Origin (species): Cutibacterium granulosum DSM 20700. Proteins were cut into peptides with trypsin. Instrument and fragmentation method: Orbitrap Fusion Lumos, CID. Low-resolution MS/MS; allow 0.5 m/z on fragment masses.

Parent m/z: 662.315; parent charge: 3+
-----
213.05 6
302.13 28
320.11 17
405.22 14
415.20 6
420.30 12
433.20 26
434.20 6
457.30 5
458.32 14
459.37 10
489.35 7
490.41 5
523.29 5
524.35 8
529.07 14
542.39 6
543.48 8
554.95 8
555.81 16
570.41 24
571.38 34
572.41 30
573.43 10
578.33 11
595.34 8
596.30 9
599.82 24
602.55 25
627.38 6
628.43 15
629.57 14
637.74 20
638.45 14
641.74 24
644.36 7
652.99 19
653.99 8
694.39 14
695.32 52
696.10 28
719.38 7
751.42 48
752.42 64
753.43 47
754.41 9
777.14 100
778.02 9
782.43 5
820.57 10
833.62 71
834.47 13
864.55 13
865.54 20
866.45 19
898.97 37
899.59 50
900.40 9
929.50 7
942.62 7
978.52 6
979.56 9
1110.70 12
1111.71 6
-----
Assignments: y9^2+ 529.07, y10^2+ 602.55, y11^2+ 637.74, y12^2+ 695.32, y13^2+ 777.14, y14^2+ 833.62, y15^2+ 898.97, y15^3+ 599.82, y16^2+ 942.62, b3 320.11, b4 433.20, b5 596.30, b7 782.43, b8 929.50, b3-H2O 302.13, b4-H2O 415.20, b5-H2O 578.33, a4 405.22, b4 13C 434.20
Peptide candidates:
  TSMLYDAFGNMIHLTDR - near certain, 99%
Matched intensity: 40%; Cleavages seen: 8 of 16; Protein match: Protein RhsD (H641_09733, U1ETF4); Residues: 205-221; Organism: Cutibacterium granulosum; Observed mass: 1983.923 Da